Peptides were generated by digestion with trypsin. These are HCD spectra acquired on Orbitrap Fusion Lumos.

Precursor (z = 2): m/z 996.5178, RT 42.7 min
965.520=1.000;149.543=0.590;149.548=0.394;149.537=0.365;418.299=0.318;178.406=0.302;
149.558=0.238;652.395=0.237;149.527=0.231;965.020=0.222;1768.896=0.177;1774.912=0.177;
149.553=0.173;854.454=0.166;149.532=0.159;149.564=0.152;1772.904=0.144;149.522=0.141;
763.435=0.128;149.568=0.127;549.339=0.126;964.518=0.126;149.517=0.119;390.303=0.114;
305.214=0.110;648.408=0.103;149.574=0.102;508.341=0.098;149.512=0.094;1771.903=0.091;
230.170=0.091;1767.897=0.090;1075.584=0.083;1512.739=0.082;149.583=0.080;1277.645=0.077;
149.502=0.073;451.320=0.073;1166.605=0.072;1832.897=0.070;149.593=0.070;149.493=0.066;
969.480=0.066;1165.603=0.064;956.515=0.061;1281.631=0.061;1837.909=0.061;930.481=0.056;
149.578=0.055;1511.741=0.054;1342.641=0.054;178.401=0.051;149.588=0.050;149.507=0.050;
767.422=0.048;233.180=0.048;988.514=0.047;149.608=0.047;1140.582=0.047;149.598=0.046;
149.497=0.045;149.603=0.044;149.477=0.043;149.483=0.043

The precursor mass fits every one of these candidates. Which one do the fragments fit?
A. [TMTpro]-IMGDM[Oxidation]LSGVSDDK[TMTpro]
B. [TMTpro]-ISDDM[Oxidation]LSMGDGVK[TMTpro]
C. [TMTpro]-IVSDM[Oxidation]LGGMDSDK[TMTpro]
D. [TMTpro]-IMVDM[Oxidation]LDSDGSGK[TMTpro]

(D)
The number of matched b and y ions is 3 for A, 2 for B, 2 for C and 10 for D.

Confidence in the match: 0.99
Fragment ions: 305.21 [cleaved tag], 390.30 [a1+], 418.30 [b1+], 451.32 [y1+], 508.34 [y2+], 549.34 [b2+], 648.41 [b3+], 652.40 [y4+], 763.44 [b4+], 767.42 [y5+], 854.45 [y6+], 964.52 [precursor-CH4SO++], 965.02 [precursor-CH4SO++ 13C], 969.48 [y7+], 1165.60 [y9-CH4SO+], 1166.61 [y9-CH4SO+ 13C]